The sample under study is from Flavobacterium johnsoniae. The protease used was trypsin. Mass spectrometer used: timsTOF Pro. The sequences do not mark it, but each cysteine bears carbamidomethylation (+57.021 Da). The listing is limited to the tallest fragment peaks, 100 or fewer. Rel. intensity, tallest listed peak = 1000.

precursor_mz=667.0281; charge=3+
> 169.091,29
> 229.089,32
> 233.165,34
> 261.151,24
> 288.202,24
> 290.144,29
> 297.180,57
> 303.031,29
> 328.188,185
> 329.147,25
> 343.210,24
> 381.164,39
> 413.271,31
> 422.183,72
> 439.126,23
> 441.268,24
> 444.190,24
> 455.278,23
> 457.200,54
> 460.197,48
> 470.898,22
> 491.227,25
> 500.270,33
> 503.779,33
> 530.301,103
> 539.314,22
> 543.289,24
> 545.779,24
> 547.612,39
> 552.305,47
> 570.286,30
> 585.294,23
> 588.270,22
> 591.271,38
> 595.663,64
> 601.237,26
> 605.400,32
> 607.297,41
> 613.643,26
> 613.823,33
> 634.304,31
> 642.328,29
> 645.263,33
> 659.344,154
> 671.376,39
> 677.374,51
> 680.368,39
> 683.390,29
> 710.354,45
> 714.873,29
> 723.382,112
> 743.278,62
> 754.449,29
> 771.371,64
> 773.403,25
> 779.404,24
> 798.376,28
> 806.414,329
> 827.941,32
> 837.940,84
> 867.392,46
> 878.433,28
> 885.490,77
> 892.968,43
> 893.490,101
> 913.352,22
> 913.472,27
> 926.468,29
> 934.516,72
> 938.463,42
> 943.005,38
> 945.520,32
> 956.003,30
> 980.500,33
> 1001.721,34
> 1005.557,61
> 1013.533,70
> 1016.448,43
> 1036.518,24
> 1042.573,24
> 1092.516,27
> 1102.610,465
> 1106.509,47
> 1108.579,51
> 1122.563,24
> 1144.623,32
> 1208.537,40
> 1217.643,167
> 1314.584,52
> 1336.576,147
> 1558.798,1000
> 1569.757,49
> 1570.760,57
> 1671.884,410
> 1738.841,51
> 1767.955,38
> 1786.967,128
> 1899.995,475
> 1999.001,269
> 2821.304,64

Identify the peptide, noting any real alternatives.
VDLINNLDPAKFEVQQR
Certainty: 0.99

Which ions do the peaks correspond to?
b3 = 328.19; b4 = 441.27; y4 = 530.30; y9-NH3²⁺ = 543.29; y15³⁺ = 595.66; y5-NH3 = 642.33; y5 = 659.34; y6 = 806.41; y14-NH3²⁺ = 827.94; y7 = 934.52; y8 = 1005.56; y9 = 1102.61; y10 = 1217.64; y13 = 1558.80; y14 = 1671.88; y15-NH3 = 1767.96; y16 = 1900.00